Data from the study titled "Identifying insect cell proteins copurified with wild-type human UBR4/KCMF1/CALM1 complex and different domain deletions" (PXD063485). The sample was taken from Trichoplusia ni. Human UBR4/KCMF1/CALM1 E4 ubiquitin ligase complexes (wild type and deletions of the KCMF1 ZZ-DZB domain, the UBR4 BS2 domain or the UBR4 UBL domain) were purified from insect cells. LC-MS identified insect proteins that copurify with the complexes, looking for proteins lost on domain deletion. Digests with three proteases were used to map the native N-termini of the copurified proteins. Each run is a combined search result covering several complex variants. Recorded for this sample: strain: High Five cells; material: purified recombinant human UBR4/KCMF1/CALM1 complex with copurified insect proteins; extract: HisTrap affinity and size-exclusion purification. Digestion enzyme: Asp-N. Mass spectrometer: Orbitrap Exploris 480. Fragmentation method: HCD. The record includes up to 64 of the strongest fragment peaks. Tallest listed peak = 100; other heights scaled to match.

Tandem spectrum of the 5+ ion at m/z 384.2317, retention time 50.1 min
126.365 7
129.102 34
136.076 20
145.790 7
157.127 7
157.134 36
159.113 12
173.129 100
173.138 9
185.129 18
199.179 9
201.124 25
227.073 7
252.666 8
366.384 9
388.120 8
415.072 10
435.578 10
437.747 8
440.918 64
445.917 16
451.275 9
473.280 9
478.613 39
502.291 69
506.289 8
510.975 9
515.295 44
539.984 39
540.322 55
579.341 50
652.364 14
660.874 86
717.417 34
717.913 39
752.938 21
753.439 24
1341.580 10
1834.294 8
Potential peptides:
* VSLLALYKEKKERPRS (strong)
Formula: C86H149N25O24
Precursor error: +0.7 ppm
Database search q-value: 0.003
Observed mass: 1916.122 Da
Cleavage: one end was not made by the enzyme
Peak labels: int. SL-28 = 173.129; y10^2+ = 660.874; y12^3+ = 502.291; y10^3+ = 440.918; y13^3+ isotope = 540.322; y9^2+ = 579.341; y13^3+ = 539.984; y11^3+ = 478.613; y11^2+ isotope = 717.913; int. LA-28 = 157.134; y11^2+ = 717.417; int. SL = 201.124; y12^2+ isotope = 753.439; y12^2+ = 752.938; immonium Y = 136.076; int. LA = 185.129; y10-17^2+ = 652.364; a2 = 159.113; y8-18^2+ = 506.289